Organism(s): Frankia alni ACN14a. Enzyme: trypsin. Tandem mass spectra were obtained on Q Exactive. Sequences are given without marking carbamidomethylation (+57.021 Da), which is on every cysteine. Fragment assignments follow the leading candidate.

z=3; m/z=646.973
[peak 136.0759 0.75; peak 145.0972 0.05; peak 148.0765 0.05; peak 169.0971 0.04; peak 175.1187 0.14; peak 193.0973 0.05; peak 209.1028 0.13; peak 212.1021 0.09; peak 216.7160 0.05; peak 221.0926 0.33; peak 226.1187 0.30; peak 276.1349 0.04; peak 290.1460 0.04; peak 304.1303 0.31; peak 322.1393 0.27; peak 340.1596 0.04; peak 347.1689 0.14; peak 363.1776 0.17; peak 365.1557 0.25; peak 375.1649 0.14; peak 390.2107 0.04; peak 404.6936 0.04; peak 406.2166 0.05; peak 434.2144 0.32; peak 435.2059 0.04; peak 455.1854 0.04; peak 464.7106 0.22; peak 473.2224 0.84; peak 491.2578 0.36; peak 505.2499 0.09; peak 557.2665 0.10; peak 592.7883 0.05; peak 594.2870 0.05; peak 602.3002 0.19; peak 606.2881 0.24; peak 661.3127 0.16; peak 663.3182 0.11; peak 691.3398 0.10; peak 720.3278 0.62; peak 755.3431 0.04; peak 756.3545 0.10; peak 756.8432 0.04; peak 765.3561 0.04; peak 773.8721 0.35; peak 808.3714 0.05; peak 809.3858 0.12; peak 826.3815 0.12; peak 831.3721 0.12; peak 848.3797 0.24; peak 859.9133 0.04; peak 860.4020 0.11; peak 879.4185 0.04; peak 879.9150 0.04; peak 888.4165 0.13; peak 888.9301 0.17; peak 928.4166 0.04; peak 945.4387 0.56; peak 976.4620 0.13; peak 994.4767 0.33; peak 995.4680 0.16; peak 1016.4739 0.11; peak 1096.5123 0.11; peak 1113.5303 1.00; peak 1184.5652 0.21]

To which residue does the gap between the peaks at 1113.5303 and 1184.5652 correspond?
Delta = 71.0349; match: alanine (A) (residue mass 71.0371).

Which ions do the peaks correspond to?
175.1187: y_1 +R, 390.2107: y_3 +SQ, 491.2578: y_4 +T, 606.2881: y_5 +D, 720.3278: y_6 +N, 848.3797: y_7 +Q, 945.4387: y_8 +P, 473.2224: y_8^2+, 1016.4739: y_9 +A, 1113.5303: y_10 +P, 557.2665: y_10^2+, 1184.5652: y_11 +A, 592.7883: y_11^2+, 661.3127: y_12^2+ +H, 773.8721: y_14^2+ +PQ, 809.3858: y_15^2+ +A, 859.9133: y_16^2+ +T, 888.4165: y_17^2+ +G, 221.0926: b_2 +YG, 322.1393: b_3 +T, 755.3431: b_7, 826.3815: b_8 +A, 994.4767: b_10 +PA, 831.3721: y_7-17, 928.4166: y_8-17, 464.7106: y_8-17^2+, 1096.5123: y_10-17, 765.3561: y_14-17^2+, 879.4185: y_17-18^2+, 879.9150: y_17-17^2+, 304.1303: b_3-18, 375.1649: b_4-18, 808.3714: b_8-18, 404.6936: b_8-18^2+, 976.4620: b_10-18, 193.0973: a_2, 169.0971: internal AP, 209.1028: internal HA, 226.1187: internal PQ, 340.1596: internal PQN, 363.1776: internal PQH, 434.2144: internal APQH, 455.1854: internal PQND, 602.3002: internal PQHAPA, 136.0759: Y immonium

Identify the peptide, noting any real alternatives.
YGTAPQHAPAPQNDTSQR
Match confidence: 99%

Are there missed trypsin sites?
Zero missed sites.

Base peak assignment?
The ion y_10 gives the peak at m/z 1113.5303; it corresponds to the last 10 residues (PAPQNDTSQR), charge 1+.